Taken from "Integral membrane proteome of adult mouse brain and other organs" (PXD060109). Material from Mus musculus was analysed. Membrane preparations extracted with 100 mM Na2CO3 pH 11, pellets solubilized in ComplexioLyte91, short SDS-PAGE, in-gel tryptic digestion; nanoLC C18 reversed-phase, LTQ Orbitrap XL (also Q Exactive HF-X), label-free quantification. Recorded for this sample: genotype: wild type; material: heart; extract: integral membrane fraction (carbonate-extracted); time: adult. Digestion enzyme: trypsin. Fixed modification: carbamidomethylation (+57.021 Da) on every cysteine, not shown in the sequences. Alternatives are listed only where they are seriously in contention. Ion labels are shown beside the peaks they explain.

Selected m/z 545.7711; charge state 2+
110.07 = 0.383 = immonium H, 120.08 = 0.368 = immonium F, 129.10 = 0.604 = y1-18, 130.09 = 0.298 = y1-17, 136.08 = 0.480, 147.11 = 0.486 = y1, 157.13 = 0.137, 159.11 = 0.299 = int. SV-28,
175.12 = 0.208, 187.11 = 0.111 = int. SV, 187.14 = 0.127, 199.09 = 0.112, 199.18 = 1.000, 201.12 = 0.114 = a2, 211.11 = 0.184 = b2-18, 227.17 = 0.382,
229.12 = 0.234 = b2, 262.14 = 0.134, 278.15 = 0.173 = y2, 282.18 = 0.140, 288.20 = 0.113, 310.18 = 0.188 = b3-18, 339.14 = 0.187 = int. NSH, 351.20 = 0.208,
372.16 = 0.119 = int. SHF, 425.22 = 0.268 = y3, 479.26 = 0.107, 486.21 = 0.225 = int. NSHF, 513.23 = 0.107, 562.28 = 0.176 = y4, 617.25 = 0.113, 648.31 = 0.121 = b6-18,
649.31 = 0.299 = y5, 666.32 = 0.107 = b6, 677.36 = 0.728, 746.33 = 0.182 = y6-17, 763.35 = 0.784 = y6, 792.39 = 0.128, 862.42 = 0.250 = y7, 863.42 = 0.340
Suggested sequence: [Formyl]-LSVNSHFMK
Assignment confidence: 80%
Could also be: LS[Formyl]VNSHFMK (prob. 10%)
From protein: Acyl carrier protein, mitochondrial (Ndufab1, Q9CR21)
Species: Mus musculus